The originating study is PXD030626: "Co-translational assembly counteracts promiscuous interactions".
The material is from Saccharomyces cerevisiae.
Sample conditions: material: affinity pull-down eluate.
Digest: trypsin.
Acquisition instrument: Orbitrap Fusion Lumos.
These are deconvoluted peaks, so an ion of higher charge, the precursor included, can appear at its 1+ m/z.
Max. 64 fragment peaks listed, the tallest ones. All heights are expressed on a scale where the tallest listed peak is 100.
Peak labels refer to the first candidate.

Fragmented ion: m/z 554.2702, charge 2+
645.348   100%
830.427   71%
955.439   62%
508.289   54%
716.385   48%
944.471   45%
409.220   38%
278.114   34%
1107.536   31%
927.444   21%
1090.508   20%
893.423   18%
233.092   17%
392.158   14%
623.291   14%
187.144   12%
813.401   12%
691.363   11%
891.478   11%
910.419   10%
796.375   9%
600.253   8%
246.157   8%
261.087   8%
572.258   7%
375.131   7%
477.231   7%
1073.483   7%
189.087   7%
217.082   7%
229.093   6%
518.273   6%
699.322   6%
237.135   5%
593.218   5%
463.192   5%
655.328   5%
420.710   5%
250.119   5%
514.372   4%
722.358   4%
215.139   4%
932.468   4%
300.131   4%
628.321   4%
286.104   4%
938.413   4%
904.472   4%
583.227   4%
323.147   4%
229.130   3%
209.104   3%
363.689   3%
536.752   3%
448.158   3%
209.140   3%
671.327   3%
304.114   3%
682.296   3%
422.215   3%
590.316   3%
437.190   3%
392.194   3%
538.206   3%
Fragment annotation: 645.348 y5, 830.427 y7, 508.289 y4, 716.385 y6, 944.471 y8, 409.220 y3, 278.114 b2, 1107.536 parent, 927.444 y8-NH3, 392.158 b3, 813.401 y7-NH3, 600.253 b5, 246.157 y2, 261.087 b2-NH3, 572.258 a5, 375.131 b3-NH3, 229.093 int(NN), 699.322 b6, 237.135 int(HV), 463.192 b4, 250.119 a2, 300.131 int(NNA), 628.321 y5-NH3, 583.227 b5-NH3, 323.147 int(NAH), 229.130 y2-NH3, 209.104 int(AH), 209.140 int(HV-CO), 671.327 a6, 682.296 b6-NH3, 422.215 int(NAHV), 437.190 int(NNAH), 392.194 y3-NH3
Top hit: YNNAHVYAR, probability 99%
Calculated mass: 1106.5257 Da; Mass error: +0.1 ppm; Matched intensity: 67%; From protein: DNA-directed RNA polymerases I and III subunit RPAC1 (RPC40, P07703); Measured neutral mass: 1106.526 Da; Termini: one end was not made by the enzyme